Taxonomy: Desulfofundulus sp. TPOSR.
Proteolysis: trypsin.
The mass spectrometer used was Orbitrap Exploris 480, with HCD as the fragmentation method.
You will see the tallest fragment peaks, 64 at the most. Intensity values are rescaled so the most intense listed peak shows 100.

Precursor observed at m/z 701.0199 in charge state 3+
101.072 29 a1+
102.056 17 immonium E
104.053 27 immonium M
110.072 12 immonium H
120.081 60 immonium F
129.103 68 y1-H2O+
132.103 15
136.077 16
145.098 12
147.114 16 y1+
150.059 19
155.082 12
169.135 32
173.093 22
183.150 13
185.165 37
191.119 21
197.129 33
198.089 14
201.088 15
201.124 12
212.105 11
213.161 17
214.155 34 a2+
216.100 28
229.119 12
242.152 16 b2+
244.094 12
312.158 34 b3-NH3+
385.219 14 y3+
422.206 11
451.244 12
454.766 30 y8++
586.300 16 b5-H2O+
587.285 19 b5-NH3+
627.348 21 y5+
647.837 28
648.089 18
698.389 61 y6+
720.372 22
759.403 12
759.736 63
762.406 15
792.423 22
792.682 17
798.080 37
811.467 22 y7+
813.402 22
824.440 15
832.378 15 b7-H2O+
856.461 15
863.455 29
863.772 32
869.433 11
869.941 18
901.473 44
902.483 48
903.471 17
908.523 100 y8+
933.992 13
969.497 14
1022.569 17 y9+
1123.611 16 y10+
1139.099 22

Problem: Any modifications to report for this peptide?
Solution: No, nothing to report.

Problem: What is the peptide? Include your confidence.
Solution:
1. QLSQFMDQTNPLAELTHK, secure

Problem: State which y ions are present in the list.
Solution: y1, y3, y5, y6, y7, y8, y9 and y10.